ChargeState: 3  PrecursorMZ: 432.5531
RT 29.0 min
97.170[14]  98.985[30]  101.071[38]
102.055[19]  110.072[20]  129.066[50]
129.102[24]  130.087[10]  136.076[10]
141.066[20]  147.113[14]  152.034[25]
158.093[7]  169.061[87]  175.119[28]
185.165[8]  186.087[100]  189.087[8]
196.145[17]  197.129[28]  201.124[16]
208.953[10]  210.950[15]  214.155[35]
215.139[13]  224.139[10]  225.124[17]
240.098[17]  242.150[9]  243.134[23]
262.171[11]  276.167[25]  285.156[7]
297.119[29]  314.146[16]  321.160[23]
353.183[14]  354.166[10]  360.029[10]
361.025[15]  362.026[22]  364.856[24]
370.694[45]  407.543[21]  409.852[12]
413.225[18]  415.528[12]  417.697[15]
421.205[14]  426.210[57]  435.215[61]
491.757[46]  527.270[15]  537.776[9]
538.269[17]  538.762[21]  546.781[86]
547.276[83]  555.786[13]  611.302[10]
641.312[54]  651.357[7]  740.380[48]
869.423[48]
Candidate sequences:
#1 GQQIEVNNHTR - almost certain
Formula: C52H86N20O19; Calculated mass: 1294.6378 Da; Precursor mass error: -0.3 ppm; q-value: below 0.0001; Protein match: A kinase anchor protein 200, isoform D (Akap200, Q86BM5); Residues: 340-350; Taxon: Drosophila melanogaster; Measured neutral mass: 1294.637 Da; Residues the ladder does not order: G1-Q2
Assigned peaks: 101.071 Q immonium, 102.055 E immonium, 110.072 H immonium, 158.093 a2, 169.061 b2-NH3, 175.119 y1, 186.087 b2, 214.155 int. QI-CO, 215.139 int. IE-CO, 225.124 int. IE-H2O, 242.150 int. QI, 243.134 int. IE, 276.167 y2, 297.119 b3-NH3, 314.146 b3, 321.160 y5++, 370.694 y6++, 413.225 y3, 426.210 y7-H2O++, 435.215 y7++, 491.757 y8++, 527.270 y4, 546.781 y9-H2O++, 547.276 y9-NH3++, 555.786 y9++, 611.302 y10-NH3++, 641.312 y5, 740.380 y6, 869.423 y7

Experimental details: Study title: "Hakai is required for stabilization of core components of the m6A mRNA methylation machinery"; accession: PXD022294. Sample: Drosophila melanogaster. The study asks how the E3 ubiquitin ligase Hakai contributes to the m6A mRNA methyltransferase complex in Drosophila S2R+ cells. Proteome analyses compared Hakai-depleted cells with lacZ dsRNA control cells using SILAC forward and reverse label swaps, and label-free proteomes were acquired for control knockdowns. Recorded for this sample: strain: S2R+; material: cells; genotype: control knockdown (lacZ dsRNA). The digest was prepared with trypsin. These are HCD spectra acquired on Q Exactive Plus.